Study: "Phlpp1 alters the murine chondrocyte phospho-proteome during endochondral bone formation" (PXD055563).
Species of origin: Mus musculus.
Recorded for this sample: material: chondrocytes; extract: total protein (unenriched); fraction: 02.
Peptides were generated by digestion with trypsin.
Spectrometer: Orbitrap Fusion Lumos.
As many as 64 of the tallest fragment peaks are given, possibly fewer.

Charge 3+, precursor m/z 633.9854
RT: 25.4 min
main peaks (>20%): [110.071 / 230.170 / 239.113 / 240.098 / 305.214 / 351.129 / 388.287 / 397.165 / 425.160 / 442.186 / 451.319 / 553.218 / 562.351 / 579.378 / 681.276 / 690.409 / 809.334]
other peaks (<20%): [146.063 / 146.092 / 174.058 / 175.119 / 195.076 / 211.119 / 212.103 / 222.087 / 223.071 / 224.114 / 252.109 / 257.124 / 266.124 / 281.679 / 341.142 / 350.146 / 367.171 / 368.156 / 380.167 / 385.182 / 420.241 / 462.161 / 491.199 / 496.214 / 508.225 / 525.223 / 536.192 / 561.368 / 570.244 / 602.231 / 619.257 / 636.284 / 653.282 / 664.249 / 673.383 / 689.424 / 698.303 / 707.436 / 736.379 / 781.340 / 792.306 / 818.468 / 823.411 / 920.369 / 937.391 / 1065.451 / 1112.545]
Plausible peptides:
1. [Acetyl]-MNHQQQQQQQQK[TMTpro] (confidence 0.99)
PTMs: acetylation on the N-terminus and a TMTpro tag on K12
Chemical formula: C71[13C]7H127N25[15N]2O26S
Calculated mass: 1898.9342 Da
Mass error: +0.1 ppm
Protein: Ubiquitin carboxyl-terminal hydrolase 7 (Usp7, Q6A4J8)
Precursor neutral mass: 1898.934 Da
Explained peaks: y1 = 451.319 | b4 = 553.218 | b5 = 681.276 | immonium H = 110.071 | y2 = 579.378 | y2-NH3 = 562.351 | b3 = 425.160 | b6 = 809.334 | intact tag = 305.214 | a3 = 397.165 | y3-NH3 = 690.409 | internal QQ = 257.124 | b7 = 937.391 | b1 = 174.058 | a1 = 146.063 | internal NH = 252.109 | y3 = 707.436 | b4-NH3 = 536.192 | b5-NH3 = 664.249 | b6-NH3 = 792.306 | internal NHQ = 380.167 | internal HQ = 266.124 | internal NH-CO = 224.114 | internal NHQQ = 508.225 | b7-NH3 = 920.369 | y4-NH3 = 818.468 | a5 = 653.282 | a4 = 525.223 | b5²⁺ = 341.142 | b8 = 1065.451 | internal QQQ = 385.182 | a6 = 781.340 | y2-NH3²⁺ = 281.679 | y2-H2O = 561.368 | y3-H2O = 689.424